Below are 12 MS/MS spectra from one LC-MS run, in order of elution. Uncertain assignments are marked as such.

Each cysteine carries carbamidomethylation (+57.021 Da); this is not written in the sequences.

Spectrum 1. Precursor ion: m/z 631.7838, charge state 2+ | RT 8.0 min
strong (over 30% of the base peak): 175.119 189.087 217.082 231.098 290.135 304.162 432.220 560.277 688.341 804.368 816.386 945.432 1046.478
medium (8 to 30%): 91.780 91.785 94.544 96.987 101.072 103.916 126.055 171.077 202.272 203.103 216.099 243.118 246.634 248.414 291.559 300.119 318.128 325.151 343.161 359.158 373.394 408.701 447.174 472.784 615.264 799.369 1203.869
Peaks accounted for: b2 = 217.082, y5 = 688.341, y6 = 816.386, y4 = 560.277, y8 = 1046.478, y1 = 175.119, a3 = 290.135, y3 = 432.220, a2 = 189.087, internal ET = 231.098, y2 = 304.162, y7 = 945.432, b3-H2O = 300.119, b3 = 318.128, y6-NH3 = 799.369, internal ET-CO = 203.103, b4 = 447.174, y6 2+ = 408.701, internal TEQ = 359.158, imm Q = 101.072
Best match: SETEQQQQER
Match probability: 99%
Theoretical neutral mass: 1261.5535 Da
Mass error: -0.3 ppm
Bond coverage: 8 of 9
Measured neutral mass: 1261.553 Da

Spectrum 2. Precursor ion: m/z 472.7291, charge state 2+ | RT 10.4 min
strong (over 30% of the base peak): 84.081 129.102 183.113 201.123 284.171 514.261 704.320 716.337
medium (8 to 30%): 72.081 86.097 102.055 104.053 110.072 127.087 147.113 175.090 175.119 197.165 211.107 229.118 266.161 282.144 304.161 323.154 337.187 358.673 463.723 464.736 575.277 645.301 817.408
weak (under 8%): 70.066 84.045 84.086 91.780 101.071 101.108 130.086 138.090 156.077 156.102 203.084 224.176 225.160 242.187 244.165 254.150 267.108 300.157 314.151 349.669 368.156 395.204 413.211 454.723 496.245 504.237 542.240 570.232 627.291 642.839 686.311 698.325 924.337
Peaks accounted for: a2 = 201.123, y1-H2O = 129.102, imm K-NH3 = 84.081, y4 = 514.261, y6 = 716.337, y2 = 284.171, precursor-H2O 2+ = 463.723, imm M = 104.053, imm H = 110.072, imm V = 72.081, b2 = 229.118, y5 = 645.301, y6 2+ = 358.673, b3-H2O = 282.144, b2-H2O = 211.107, y1 = 147.113, y2-H2O = 266.161, internal AM-CO = 175.090, y5 2+ = 323.154, a1 = 102.055, y6-H2O 2+ = 349.669, imm K = 101.108, internal TEH = 368.156, y4-H2O = 496.245, y3 = 413.211, y1-NH3 = 130.086, y3-H2O = 395.204, internal AM = 203.084, imm E-H2O = 84.045, y6-H2O = 698.325, b3 = 300.157, internal EH = 267.108, y5-H2O = 627.291, y5-H2O 2+ = 314.151
Best match: EVAMTEHK
Match probability: 99%
Theoretical neutral mass: 943.4433 Da
Mass error: +0.3 ppm
Bond coverage: 6 of 7
Measured neutral mass: 943.444 Da
Probably co-isolated: KLEAAEER (2+), giving y1 = 175.119, b2 = 242.187, y2 = 304.161, y4 = 504.237, y5 = 575.277, y6 = 704.320, y7 = 817.408

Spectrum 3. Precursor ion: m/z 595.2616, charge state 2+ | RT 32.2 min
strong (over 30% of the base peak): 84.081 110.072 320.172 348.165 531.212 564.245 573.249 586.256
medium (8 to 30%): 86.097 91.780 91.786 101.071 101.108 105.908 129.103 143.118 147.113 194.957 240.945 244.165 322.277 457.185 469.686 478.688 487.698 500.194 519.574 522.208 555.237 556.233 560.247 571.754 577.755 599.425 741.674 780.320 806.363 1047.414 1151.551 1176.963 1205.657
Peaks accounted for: none made
Best match: unknown
Measured neutral mass: 1188.509 Da

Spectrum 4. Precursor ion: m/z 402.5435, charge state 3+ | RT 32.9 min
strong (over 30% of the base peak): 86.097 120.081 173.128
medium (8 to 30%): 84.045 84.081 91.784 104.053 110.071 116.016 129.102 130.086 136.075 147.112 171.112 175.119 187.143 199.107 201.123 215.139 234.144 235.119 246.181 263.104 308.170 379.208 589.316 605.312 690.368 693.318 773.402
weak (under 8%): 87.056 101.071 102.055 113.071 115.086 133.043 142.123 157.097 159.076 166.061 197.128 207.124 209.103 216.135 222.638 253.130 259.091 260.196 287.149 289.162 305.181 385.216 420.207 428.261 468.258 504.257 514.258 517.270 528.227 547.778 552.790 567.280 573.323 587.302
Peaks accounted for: y1 = 147.112, y1-H2O = 129.102, imm K-NH3 = 84.081, imm H = 110.071, y2 = 246.181, y1-NH3 = 130.086, a2 = 171.112, imm E-H2O = 84.045, b2 = 199.107, y5 = 589.316, y7 = 773.402, imm E = 102.055, y10 2+ = 552.790, y9 2+ = 504.257
Best match: TPPHPSVEDVK
Match probability: 99%
Theoretical neutral mass: 1204.6088 Da
Mass error: -0.1 ppm
Bond coverage: 6 of 10
Measured neutral mass: 1204.609 Da
Probably co-isolated: AHVAPCFDASK (3+), giving b2 = 209.103, y2 = 234.144, y3 = 305.181, b3 = 308.170, b4 = 379.208, y4 = 420.207, y5 = 567.280

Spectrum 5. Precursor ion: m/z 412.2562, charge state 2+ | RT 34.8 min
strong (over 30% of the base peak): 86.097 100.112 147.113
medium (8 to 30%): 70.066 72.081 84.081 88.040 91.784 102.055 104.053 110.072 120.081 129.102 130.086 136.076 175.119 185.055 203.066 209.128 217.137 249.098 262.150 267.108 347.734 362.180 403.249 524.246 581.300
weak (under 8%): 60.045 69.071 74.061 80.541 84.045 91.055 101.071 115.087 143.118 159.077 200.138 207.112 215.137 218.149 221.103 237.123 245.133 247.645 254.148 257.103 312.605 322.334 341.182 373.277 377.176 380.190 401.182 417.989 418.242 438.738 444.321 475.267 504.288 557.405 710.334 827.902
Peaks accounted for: none made
Best match: no confident match
Measured neutral mass: 822.498 Da

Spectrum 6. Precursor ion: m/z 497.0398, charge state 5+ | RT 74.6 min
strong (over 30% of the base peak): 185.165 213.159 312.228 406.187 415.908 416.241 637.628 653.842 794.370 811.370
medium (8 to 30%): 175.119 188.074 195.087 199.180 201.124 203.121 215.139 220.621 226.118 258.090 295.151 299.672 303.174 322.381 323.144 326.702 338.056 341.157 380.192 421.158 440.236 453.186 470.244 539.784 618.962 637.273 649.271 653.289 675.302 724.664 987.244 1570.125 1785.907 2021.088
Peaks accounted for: b2 = 213.159, a2 = 185.165, b3 = 312.228, y12 2+ = 794.370, y6 = 811.370, y6 2+ = 406.187, internal GAGH = 323.144, y3 = 470.244, internal EWH = 453.186
Best match: VLVMEGAGHPCYLDKPDEWHK
Match probability: 90%
Theoretical neutral mass: 2480.1617 Da
Mass error: +0.4 ppm
Bond coverage: 5 of 20
Measured neutral mass: 2480.163 Da

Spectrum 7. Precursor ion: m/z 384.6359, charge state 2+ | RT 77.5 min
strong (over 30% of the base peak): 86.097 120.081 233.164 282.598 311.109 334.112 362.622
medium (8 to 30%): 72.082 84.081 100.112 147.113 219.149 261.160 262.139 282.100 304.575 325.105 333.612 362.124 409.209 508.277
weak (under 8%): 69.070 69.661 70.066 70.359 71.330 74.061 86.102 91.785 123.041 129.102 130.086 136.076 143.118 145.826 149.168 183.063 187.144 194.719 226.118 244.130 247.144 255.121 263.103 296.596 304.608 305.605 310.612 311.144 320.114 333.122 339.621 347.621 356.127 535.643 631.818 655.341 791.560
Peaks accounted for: none made
Best match: unknown
Measured neutral mass: 767.257 Da

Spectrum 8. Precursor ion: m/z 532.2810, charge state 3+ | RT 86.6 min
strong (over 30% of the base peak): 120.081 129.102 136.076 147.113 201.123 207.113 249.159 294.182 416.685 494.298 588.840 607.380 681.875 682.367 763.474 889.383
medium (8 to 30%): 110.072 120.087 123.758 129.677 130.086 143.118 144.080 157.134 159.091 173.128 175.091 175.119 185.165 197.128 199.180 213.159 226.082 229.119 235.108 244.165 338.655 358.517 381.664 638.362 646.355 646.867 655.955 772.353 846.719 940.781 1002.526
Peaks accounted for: imm F = 120.081, imm Y = 136.076, y1-H2O = 129.102, y5 = 607.380, b9 = 889.383, y4 = 494.298, y2 = 294.182, y1 = 147.113, y7 = 763.474, b8 2+ = 416.685, y1-NH3 = 130.086, y3 2+ = 197.128
Best match: DPDRGYGAGVITVFK
Match probability: 99%
Theoretical neutral mass: 1593.8151 Da
Mass error: +3.8 ppm
Bond coverage: 7 of 14
Measured neutral mass: 1593.821 Da

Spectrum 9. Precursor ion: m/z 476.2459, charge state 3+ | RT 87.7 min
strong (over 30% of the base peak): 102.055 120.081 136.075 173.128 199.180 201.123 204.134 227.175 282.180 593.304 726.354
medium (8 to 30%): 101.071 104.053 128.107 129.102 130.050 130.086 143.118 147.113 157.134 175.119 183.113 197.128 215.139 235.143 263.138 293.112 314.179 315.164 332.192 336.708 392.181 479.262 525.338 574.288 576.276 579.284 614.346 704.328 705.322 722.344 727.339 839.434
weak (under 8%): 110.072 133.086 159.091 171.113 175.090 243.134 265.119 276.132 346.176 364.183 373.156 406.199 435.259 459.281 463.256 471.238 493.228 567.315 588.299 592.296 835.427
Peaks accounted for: imm F = 120.081, imm E = 102.055, imm Y = 136.075, y2 = 204.134, y5 = 593.304, b2 = 201.123, b3-H2O = 282.180, a2 = 173.128, y1-H2O = 129.102, y6 = 722.344, y1 = 147.113, y4 = 479.262, y3 = 332.192, internal VYE = 392.181, internal YE = 293.112, y3-NH3 = 315.164, internal VY-CO = 235.143, internal VY = 263.138, y5-NH3 = 576.276, b2-H2O = 183.113, imm Q = 101.071, internal EL-CO = 215.139, y1-NH3 = 130.086, b5-H2O = 574.288, y6-H2O = 704.328, y3-H2O = 314.179, y6-NH3 = 705.322, b4 = 463.256, internal TVYE = 493.228, internal FQ = 276.132, internal TVY-H2O = 346.176, y7 = 835.427, internal YE-CO = 265.119, a4 = 435.259, internal EL = 243.134, internal YEL = 406.199, b5 = 592.296, internal TVY = 364.183
Best match: VTVYELENFQGK
Match probability: 99%
Theoretical neutral mass: 1425.7140 Da
Mass error: +1.3 ppm
Bond coverage: 9 of 11
Measured neutral mass: 1425.716 Da

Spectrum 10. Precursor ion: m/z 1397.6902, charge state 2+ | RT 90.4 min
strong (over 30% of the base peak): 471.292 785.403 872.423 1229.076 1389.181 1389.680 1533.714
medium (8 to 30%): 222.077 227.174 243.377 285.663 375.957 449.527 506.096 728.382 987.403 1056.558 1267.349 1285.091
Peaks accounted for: precursor-NH3 2+ 13C = 1389.680, y4 = 471.292, precursor-NH3 2+ = 1389.181, y8 = 872.423, y7 = 785.403, y6 = 728.382, b2 = 227.174
Best match: IIIFEQENFQGHSHELSGPCPNLK
Match probability: 60%
Measured neutral mass: 2793.366 Da

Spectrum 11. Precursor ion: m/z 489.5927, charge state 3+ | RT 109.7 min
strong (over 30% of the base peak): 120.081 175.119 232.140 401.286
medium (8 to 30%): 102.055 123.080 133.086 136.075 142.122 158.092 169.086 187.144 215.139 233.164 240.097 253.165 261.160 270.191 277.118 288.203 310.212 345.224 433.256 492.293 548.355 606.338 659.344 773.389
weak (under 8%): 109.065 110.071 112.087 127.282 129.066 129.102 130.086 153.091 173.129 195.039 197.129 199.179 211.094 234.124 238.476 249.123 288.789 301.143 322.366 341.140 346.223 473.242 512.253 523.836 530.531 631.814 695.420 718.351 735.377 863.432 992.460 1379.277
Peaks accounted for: imm F = 120.081, y2 = 232.140, y1 = 175.119, y3 = 345.224, y5 = 606.338, y4 = 492.293, a2 = 187.144, imm E = 102.055, internal IF-CO = 233.164, b3-H2O = 310.212, b2 = 215.139, internal IF = 261.160, internal FE = 277.118, y1-NH3 = 158.092, y6 = 735.377, imm R-NH3 = 112.087, y6-NH3 = 718.351, internal FE-CO = 249.123, y7 = 863.432, b2-H2O = 197.129
Best match: LTIFEQENFLGR
Match probability: 99%
Theoretical neutral mass: 1465.7565 Da
Mass error: -0.2 ppm
Bond coverage: 8 of 11
Measured neutral mass: 1465.756 Da
Probably co-isolated: IRYPENFFLLR (3+), giving b2 = 270.191, y2 = 288.203, y3 = 401.286, b3 = 433.256, y4 = 548.355, y5 = 695.420, b6 = 773.389

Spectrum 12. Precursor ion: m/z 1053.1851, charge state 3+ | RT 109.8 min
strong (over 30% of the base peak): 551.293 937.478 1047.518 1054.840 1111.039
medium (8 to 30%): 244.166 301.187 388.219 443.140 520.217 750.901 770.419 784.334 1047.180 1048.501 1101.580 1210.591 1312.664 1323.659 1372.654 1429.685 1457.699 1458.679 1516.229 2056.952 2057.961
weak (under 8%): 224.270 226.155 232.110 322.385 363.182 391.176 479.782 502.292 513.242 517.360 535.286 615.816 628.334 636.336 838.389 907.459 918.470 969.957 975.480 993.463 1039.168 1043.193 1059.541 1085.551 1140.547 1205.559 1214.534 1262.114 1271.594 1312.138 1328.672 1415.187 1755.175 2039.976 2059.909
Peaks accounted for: b9 2+ = 551.293, precursor-NH3 3+ = 1047.518, b20 2+ = 1111.039, y9 = 937.478, y20 13C = 2057.961, y2 = 244.166, precursor-H2O 3+ = 1047.180, y20 = 2056.952, b27 2+ = 1457.699, y3 = 301.187, y4 = 388.219, b13 2+ = 750.901, b9 = 1101.580, y13 = 1323.659, b24 2+ = 1312.138, y2-H2O = 226.155, y5 = 535.286, y6 = 636.336
Best match: RYRLPSNVDQSALSCSLSADGMLTFSGPK
Match probability: 90%
Theoretical neutral mass: 3156.5332 Da
Mass error: +0.1 ppm
Bond coverage: 9 of 28
Measured neutral mass: 3156.533 Da

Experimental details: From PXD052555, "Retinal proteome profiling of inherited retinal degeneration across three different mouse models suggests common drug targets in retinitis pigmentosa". Sample source (organism): Mus musculus. Sample details: material: retina; genotype: Pde6b rd10 homozygous; health: retinitis pigmentosa model; time: postnatal day 38; setting: dark rearing to postnatal day 28, then cyclic light rearing for 9 days; sex: female. Protease used: trypsin. How were the spectra acquired? On Q Exactive, using HCD.